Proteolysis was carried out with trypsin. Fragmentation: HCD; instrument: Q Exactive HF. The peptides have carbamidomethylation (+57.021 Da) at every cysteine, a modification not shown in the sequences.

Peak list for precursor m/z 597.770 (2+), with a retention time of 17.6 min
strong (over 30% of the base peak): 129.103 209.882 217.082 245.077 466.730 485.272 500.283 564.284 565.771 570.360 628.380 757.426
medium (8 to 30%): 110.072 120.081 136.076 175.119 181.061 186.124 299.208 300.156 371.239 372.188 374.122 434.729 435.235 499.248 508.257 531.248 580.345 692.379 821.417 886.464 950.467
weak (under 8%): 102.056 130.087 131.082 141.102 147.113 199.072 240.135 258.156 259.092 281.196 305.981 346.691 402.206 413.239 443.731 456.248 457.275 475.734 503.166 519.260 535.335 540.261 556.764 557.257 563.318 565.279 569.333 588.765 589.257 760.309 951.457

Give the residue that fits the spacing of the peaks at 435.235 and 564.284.
The residue matching the gap of 129.049 is glutamate (E), residue mass 129.043.

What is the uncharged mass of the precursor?
The value is 1193.525 Da, the product of (m/z − 1.00728) and 2.

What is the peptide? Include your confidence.
1. DEEEKELM(ox)R [0.99]

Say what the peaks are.
175.119 -> y1+ +R, 435.235 -> y3+ +LM(ox), 564.284 -> y4+ +E, 692.379 -> y5+ +K, 346.691 -> y5++, 821.417 -> y6+ +E, 950.467 -> y7+ +E, 475.734 -> y7++, 540.261 -> y8++ +E, 245.077 -> b2+ +DE, 374.122 -> b3+ +E, 503.166 -> b4+ +E, 760.309 -> b6+ +KE, 258.156 -> y2-CH4SO+, 500.283 -> y4-CH4SO+, 628.380 -> y5-CH4SO+, 757.426 -> y6-CH4SO+, 402.206 -> y6-H2O++, 886.464 -> y7-CH4SO+, 466.730 -> y7-H2O++, 508.257 -> y8-CH4SO++, 531.248 -> y8-H2O++, 217.082 -> a2+, 565.771 -> precursor-CH4SO++, 588.765 -> precursor-H2O++, 589.257 -> precursor-NH3++, 102.056 -> imm(E)

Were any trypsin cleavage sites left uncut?
1 skipped, after K5.

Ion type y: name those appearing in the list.
y1, y3, y4, y5, y6, y7 and y8.